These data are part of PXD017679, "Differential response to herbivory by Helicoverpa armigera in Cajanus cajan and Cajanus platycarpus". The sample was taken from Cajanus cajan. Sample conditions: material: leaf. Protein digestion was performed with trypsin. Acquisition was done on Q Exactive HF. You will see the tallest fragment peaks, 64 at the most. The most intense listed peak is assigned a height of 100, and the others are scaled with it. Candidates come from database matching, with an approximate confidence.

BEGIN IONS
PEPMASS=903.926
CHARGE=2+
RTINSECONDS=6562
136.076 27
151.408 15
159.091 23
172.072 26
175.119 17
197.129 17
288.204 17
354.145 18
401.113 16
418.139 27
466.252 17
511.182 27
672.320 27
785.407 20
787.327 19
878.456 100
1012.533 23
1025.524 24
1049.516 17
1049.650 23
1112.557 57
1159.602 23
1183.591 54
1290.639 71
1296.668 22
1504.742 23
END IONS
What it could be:
  NGMDVMFNLLTSSSYK (prob. 99%)
Molecular formula: C78H123N19O26S2
Calculated monoisotopic mass: 1805.8328 Da
Explained intensity: 38%
Bond coverage: 8 of 15
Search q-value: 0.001
Source protein: Malonyl-CoA decarboxylase, mitochondrial (KK1_017278, A0A151T6Q6)
Location: 411-426
Precursor neutral mass: 1805.837 Da
Marked peaks: y11 1290.639, imm Y 136.076, y6 672.320, b4 418.139, b2 172.072, y10 1159.602, y9 1012.533, y13 1504.742, y7 785.407, b4-NH3 401.113